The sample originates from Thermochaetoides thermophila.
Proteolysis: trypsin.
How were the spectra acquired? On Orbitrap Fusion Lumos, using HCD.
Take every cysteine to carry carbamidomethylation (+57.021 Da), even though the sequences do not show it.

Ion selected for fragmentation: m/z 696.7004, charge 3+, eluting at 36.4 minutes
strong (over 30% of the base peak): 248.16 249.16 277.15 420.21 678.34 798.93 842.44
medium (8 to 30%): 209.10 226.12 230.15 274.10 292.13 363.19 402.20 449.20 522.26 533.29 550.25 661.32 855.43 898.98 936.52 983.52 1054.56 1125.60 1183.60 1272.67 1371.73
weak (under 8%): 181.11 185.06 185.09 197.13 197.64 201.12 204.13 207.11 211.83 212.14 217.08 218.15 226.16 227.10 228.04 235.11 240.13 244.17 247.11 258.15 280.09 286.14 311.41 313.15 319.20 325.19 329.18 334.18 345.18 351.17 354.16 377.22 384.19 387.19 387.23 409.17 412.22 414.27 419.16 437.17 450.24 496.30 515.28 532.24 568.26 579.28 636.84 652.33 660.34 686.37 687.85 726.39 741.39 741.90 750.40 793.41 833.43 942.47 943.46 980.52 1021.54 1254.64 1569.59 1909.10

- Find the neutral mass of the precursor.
  2087.079 Da, obtained as 3 × (m/z − 1.00728).

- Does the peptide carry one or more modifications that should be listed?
  No, none.

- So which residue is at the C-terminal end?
  It is arginine (R).

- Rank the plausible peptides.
  GAYISPQVFAAKETELAHR, probability 0.99

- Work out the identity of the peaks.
  y4 = 496.30; y6 = 726.39; y7 = 855.43; y8 = 983.52; y9 = 1054.56; y10 = 1125.60; y11 = 1272.67; y11++ = 636.84; y12 = 1371.73; y12++ = 686.37; y13++ = 750.40; y14++ = 798.93; y15++ = 842.44; y16++ = 898.98; y17++ = 980.52; b3 = 292.13; y13-H2O++ = 741.39; y15-H2O++ = 833.43; int. SPQ = 313.15; int. PQV = 325.19; int. AKE = 329.18; int. SPQV = 412.22; y13-H2O++ isotope = 741.90